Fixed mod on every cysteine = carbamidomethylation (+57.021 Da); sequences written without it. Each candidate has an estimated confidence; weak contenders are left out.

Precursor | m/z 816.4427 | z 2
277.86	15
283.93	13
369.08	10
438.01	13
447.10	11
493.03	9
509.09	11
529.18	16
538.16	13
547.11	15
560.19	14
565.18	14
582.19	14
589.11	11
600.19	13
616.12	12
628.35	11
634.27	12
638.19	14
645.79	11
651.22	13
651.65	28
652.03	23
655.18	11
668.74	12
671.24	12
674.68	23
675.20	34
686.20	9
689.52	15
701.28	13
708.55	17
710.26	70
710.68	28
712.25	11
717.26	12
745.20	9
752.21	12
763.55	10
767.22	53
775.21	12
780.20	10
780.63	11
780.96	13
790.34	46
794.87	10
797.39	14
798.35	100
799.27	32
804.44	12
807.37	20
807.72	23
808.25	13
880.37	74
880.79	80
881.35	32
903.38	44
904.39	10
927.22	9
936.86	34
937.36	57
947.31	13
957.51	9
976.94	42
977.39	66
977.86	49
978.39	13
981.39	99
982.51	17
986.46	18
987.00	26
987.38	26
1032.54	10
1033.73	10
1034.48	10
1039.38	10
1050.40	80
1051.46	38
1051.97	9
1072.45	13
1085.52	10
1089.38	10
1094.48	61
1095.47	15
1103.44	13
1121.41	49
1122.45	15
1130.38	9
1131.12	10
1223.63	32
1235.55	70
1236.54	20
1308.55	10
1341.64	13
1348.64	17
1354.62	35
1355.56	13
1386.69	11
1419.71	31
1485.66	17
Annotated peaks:
- y3+ +YHK, 447.10
- y4+ +I, 560.19
- y5+ +D, 675.20
- y6+ +D, 790.34
- y7+ +L, 903.38
- y8+ +F, 1050.40
- y9+ +A, 1121.41
- y10+ +N, 1235.55
- y12+ +AL, 1419.71
- y12++, 710.26
- y13++ +I, 767.22
- b6+, 582.19
- b9+ +FLD, 957.51
- b10+ +D, 1072.45
- b13+ +IYH, 1485.66
- y9-H2O+, 1103.44
- b6-NH3+, 565.18
- b7-NH3+, 712.25
- y2+ or b3+, 283.93
- y11+ or b12+, 1348.64
- p-H2O++, 807.37
- y7+ isotope, 904.39
- y8+ isotope, 1051.46
- y9+ isotope, 1122.45
- y10+ isotope, 1236.54
Putative IDs:
1. VIALNAFLDDIYHK | confident
Modified residues: none; Molecular formula: C77H118N18O21; Precursor mass error: -0.6 ppm; Share of listed intensity explained: 31%; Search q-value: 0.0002; Observed mass: 1630.871 Da; Residues the ladder does not order: A3-L4, Y12-H13

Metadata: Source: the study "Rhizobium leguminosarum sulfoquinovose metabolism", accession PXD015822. Sample species: Rhizobium cf. leguminosarum. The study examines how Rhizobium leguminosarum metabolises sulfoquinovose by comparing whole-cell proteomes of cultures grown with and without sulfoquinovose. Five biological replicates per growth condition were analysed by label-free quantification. Sample conditions: material: whole cell lysate; treatment: sulfoquinovose. Protease for the digest: trypsin. Fragmentation was carried out by CID, with LTQ Orbitrap Elite as the instrument. The fragment scans are low resolution (about ±0.5 m/z).